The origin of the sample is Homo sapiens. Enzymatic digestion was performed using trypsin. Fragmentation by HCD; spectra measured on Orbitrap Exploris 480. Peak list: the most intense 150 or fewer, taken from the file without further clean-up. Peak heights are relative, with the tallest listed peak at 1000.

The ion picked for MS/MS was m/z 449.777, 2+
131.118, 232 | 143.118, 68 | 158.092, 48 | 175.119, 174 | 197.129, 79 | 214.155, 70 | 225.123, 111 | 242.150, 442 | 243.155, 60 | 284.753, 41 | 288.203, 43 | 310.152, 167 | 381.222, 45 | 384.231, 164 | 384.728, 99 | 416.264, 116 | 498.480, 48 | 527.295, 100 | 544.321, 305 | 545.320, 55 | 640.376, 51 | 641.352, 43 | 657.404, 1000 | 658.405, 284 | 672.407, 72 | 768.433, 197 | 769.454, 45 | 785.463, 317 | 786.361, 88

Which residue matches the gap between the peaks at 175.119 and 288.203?
The distance between the peaks is 113.084, which fits the residue mass of leucine or isoleucine (L/I), 113.084.

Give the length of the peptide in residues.
7 residues in total.

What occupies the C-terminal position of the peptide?
R (arginine).

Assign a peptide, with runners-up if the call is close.
IQIQQLR (confidence 99%)

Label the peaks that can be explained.
158.09 y1-NH3+
175.12 y1+
214.16 a2+
225.12 b2-NH3+
242.15 b2+
243.16 b2+ isotope
288.20 y2+
416.26 y3+
527.30 y4-NH3+
544.32 y4+
545.32 y4+ isotope
640.38 y5-NH3+
657.40 y5+
658.41 y5+ isotope
768.43 y6-NH3+
785.46 y6+

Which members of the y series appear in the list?
y1, y2, y3, y4, y5 and y6.

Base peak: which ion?
The annotation at m/z 657.404 is y5+, which stands for the last 5 residues (IQQLR), charge 1+.